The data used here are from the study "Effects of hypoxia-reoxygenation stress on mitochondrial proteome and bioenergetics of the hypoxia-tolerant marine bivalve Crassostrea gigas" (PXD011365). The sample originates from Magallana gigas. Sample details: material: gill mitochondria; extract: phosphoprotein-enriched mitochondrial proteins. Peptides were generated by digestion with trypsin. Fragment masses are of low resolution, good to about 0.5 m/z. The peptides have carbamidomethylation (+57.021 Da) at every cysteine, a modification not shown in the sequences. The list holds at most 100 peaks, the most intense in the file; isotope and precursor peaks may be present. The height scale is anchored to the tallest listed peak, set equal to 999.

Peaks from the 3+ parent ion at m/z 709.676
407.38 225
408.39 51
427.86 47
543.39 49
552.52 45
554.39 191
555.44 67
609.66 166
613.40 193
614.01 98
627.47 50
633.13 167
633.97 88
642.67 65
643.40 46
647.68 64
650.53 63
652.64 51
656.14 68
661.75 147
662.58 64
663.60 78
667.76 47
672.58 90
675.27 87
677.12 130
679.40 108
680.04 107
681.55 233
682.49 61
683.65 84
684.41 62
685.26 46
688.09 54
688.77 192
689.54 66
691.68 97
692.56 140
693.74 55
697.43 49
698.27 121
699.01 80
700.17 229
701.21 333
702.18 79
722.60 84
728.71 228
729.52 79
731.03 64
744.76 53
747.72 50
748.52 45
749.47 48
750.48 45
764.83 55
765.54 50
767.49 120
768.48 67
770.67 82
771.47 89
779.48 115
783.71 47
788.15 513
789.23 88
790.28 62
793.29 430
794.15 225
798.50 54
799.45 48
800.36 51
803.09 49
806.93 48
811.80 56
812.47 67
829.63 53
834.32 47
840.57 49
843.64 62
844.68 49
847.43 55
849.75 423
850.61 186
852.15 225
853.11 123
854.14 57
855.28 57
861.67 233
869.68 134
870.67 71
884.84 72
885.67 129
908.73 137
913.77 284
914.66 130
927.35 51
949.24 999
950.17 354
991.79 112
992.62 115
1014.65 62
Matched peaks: 700.17 -> y12^2; 728.71 -> y13^2 +G; 793.29 -> y14^2 +E; 849.75 -> y15^2 +L; 913.77 -> y17^2 +GA; 949.24 -> y18^2 +A; 543.39 -> b6; 679.40 -> b14^2; 779.48 -> b16^2 +EA; 908.73 -> b18^2 +EE
Candidates:
1) VMAGALEGDVFLGPEAEEHR: almost certain, 98%
Modifications: none; Theoretical neutral mass: 2126.0103 Da; Protein: Alpha-centractin (CGI_10012333, K1Q811); Residues: 48-67; Taxon: Magallana gigas; Observed mass: 2126.006 Da; Order taken from the database: V1-M2, G4-A5, D9-P14, E15-A16, H19-R20